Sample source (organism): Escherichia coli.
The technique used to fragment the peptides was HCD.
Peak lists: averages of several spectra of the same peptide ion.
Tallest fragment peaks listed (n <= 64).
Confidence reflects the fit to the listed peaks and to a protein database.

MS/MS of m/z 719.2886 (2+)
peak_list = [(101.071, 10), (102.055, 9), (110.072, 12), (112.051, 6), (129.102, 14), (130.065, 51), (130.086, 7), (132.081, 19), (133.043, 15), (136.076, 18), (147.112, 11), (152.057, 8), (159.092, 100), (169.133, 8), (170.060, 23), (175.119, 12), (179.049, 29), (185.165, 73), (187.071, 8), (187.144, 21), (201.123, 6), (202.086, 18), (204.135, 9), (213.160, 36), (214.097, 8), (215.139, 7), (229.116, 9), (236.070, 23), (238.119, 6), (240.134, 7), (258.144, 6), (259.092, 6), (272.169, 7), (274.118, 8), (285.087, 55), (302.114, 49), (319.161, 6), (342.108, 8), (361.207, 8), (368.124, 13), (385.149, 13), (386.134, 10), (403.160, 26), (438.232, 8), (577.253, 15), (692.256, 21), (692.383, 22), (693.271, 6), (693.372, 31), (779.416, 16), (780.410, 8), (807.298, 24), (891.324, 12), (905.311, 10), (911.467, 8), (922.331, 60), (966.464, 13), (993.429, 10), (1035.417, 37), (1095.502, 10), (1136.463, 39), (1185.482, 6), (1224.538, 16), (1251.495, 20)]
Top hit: WDTLDDDRANGC(cam)
Confidence in the match: near certain
Modifications: carbamidomethylation on C12
Molecular formula: C57H84N18O24S
Calculated monoisotopic mass: 1436.5627 Da
Taxon: Escherichia coli
Order not shown by the fragments: R8-N10
Labelled peaks: imm C(cam) 133.043, imm W 159.092, y1 179.049, TL-CO internal 187.144, LD-CO internal 201.123, TL internal 215.139, LD internal 229.116, y2 236.070, a2 274.118, b2 302.114, b3-H2O 385.149, b3 403.160, y5 577.253, y7 807.298, y8-NH3 905.311, y8 922.331, y9 1035.417, y10 1136.463, b10-NH3 1185.482, y11 1251.495